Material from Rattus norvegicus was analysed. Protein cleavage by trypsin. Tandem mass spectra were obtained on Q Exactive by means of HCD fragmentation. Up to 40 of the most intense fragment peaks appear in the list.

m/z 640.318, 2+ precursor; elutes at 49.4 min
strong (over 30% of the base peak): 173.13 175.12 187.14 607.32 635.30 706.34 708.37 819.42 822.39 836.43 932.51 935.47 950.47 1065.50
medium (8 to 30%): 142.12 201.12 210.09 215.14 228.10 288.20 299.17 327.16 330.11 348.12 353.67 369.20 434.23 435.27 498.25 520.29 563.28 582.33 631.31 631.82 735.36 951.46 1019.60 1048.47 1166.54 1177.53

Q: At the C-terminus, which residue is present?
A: Arginine (R)

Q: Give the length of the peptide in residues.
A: It contains 11 residues.

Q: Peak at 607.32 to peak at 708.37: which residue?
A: For a gap of 101.05, the match is threonine (T), with residue mass 101.05.

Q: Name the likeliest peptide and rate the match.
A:
#1 LTDNQTSTMIR - very high

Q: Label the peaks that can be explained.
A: 175.12: y1, 187.14: a2, 215.14: b2, 288.20: y2, 520.29: y4, 607.32: y5, 631.31: precursor-H2O^2+, 631.82: precursor-H2O^2+ isotope, 708.37: y6, 836.43: y7, 950.47: y8, 1048.47: y9-NH3, 1065.50: y9, 1166.54: y10